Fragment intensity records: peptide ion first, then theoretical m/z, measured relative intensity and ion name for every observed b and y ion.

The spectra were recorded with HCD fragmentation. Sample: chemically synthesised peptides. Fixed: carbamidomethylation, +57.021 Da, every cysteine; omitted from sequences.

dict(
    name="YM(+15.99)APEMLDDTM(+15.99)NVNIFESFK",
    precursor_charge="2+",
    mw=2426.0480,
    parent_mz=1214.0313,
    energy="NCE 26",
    data={
    294.181: (3, "y2"),
    311.106: (31, "b2"),
    381.213: (19, "y3"),
    382.143: (26, "b3"),
    510.256: (15, "y4"),
    608.238: (5, "b5"),
    657.324: (47, "y5"),
    770.408: (14, "y6"),
    884.451: (36, "y7"),
    1023.463: (100, "y17^2"),
    1058.982: (55, "y18^2"),
    1097.563: (7, "y9"),
    1132.500: (4, "y19^2"),
    1244.598: (6, "y10"),
    1345.646: (14, "y11"),
    1460.673: (17, "y12"),
    1575.700: (38, "y13"),
    1688.784: (17, "y14")
}
)

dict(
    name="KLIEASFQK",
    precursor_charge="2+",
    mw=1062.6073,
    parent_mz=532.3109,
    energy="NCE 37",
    data={
    147.113: (42, "y1"),
    242.186: (24, "b2"),
    275.171: (40, "y2"),
    321.695: (1, "b6^2"),
    355.270: (17, "b3"),
    422.240: (40, "y3"),
    484.313: (5, "b4"),
    509.272: (39, "y4"),
    555.350: (9, "b5"),
    580.309: (60, "y5"),
    642.382: (20, "b6"),
    709.352: (67, "y6"),
    789.451: (12, "b7"),
    822.436: (100, "y7"),
    917.509: (6, "b8"),
    935.520: (44, "y8")
}
)

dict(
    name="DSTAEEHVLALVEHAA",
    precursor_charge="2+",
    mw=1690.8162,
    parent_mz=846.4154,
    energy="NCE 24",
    data={
    161.092: (1, "y2"),
    203.066: (1, "b2"),
    298.151: (27, "y3"),
    304.114: (2, "b3"),
    375.151: (3, "b4"),
    427.194: (22, "y4"),
    504.194: (5, "b5"),
    526.262: (20, "y5"),
    530.301: (3, "y10^2"),
    583.788: (1, "b11^2"),
    594.822: (4, "y11^2"),
    633.236: (3, "b6"),
    633.322: (1, "b12^2"),
    639.346: (10, "y6"),
    659.344: (5, "y12^2"),
    694.862: (8, "y13^2"),
    697.844: (2, "b13^2"),
    710.383: (15, "y7"),
    745.386: (10, "y14^2"),
    766.373: (69, "b14^2"),
    770.295: (14, "b7"),
    788.902: (18, "y15^2"),
    801.892: (100, "b15^2"),
    823.467: (22, "y8"),
    869.364: (20, "b8"),
    922.536: (10, "y9"),
    982.448: (13, "b9"),
    1053.485: (12, "b10"),
    1059.595: (10, "y10"),
    1166.569: (15, "b11"),
    1188.637: (6, "y11"),
    1265.637: (12, "b12"),
    1317.680: (2, "y12"),
    1394.680: (9, "b13")
}
)

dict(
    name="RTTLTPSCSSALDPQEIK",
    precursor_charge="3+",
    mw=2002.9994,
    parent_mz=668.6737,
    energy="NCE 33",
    data={
    147.113: (30, "y1"),
    260.197: (19, "y2"),
    389.239: (13, "y3"),
    459.229: (13, "b8^2"),
    472.288: (20, "b4"),
    573.336: (100, "b5"),
    614.351: (89, "y5"),
    729.378: (32, "y6"),
    757.420: (30, "b7"),
    842.462: (30, "y7"),
    872.912: (19, "b16^2"),
    913.499: (18, "y8"),
    1000.531: (10, "y9"),
    1162.552: (14, "b11")
}
)

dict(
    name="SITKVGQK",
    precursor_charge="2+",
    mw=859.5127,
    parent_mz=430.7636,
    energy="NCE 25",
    data={
    147.113: (6, "y1"),
    201.123: (18, "b2"),
    216.134: (1, "y4^2"),
    275.171: (1, "y2"),
    280.182: (1, "y5^2"),
    302.171: (2, "b3"),
    330.706: (16, "y6^2"),
    332.193: (5, "y3"),
    387.248: (5, "y7^2"),
    431.261: (100, "y4"),
    529.334: (2, "b5"),
    559.356: (7, "y5"),
    586.356: (1, "b6"),
    660.404: (60, "y6"),
    714.414: (2, "b7"),
    773.488: (1, "y7")
}
)

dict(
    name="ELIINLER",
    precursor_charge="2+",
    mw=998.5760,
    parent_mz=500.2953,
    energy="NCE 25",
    data={
    175.119: (6, "y1"),
    243.134: (41, "b2"),
    266.148: (1, "y4^2"),
    304.162: (11, "y2"),
    322.690: (10, "y5^2"),
    356.218: (12, "b3"),
    379.232: (13, "y6^2"),
    417.246: (18, "y3"),
    435.774: (1, "y7^2"),
    469.302: (1, "b4"),
    531.289: (96, "y4"),
    583.345: (1, "b5"),
    644.373: (100, "y5"),
    696.429: (1, "b6"),
    757.457: (56, "y6"),
    870.541: (1, "y7")
}
)

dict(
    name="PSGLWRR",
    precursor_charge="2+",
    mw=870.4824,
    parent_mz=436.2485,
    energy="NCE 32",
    data={
    175.119: (100, "y1"),
    185.092: (28, "b2"),
    242.114: (21, "b3"),
    315.695: (4, "y4^2"),
    331.220: (6, "y2"),
    344.206: (26, "y5^2"),
    349.193: (2, "b6^2"),
    355.198: (12, "b4"),
    387.722: (42, "y6^2"),
    517.299: (16, "y3"),
    541.277: (4, "b5"),
    630.383: (5, "y4"),
    687.405: (22, "y5"),
    697.378: (30, "b6"),
    774.437: (48, "y6")
}
)

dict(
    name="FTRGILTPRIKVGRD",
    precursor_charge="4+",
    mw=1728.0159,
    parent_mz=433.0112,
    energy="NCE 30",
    data={
    134.045: (71, "y1"),
    223.622: (2, "y4^2"),
    288.169: (4, "b5^2"),
    314.194: (7, "y8^3"),
    347.167: (8, "y3"),
    422.262: (2, "y7^2"),
    446.236: (7, "y4"),
    470.788: (100, "y8^2"),
    494.307: (10, "y13^3"),
    521.312: (56, "y9^2"),
    521.811: (26, "b9^2"),
    527.990: (87, "y14^3"),
    574.331: (3, "y5"),
    575.330: (32, "b5"),
    577.854: (32, "y10^2"),
    578.353: (19, "b10^2"),
    642.401: (5, "b11^2"),
    687.415: (3, "y6"),
    688.414: (17, "b6")
}
)